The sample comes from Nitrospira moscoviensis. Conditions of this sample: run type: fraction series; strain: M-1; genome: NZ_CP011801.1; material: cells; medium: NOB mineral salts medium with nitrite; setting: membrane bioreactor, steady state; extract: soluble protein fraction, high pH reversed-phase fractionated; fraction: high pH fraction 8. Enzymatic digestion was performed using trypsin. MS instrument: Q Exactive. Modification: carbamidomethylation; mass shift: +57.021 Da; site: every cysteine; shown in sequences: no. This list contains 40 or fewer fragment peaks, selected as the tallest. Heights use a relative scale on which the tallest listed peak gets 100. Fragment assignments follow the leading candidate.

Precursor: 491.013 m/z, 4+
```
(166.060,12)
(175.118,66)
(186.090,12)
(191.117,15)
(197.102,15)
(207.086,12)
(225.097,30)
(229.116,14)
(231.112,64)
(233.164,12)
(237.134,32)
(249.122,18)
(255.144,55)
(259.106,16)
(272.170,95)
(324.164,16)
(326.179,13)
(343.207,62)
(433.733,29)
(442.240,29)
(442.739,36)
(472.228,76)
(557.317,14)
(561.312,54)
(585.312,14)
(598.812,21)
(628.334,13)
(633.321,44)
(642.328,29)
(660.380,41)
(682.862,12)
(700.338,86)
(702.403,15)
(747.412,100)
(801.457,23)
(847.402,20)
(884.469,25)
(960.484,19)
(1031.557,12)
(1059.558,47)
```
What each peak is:
175.118 → y1
197.102 → internal HS-CO
207.086 → internal HS-H2O
225.097 → internal HS
229.116 → internal LD
237.134 → internal VH
249.122 → a2
255.144 → y2-NH3
259.106 → b2-H2O
272.170 → y2
324.164 → internal VHS
326.179 → y3-NH3
343.207 → y3
433.733 → y8-H2O^2
442.240 → internal GRLD
442.739 → y8^2
472.228 → b4-H2O
561.312 → y5
585.312 → b5-H2O
598.812 → b10-H2O^2
642.328 → b11-H2O^2
660.380 → y6
700.338 → b6-H2O
747.412 → y7
847.402 → b7-H2O
884.469 → y8
960.484 → b8-H2O
1059.558 → b9-H2O
Likeliest peptide: EFGRLDFLVHSVAFAPR - 90%
Mods: none | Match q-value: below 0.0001 | Protein match: Enoyl-[acyl-carrier-protein] reductase [NADH] (fabI, A0A0K2G6S1) | Location: 80-96 | Neutral mass: 1960.023 Da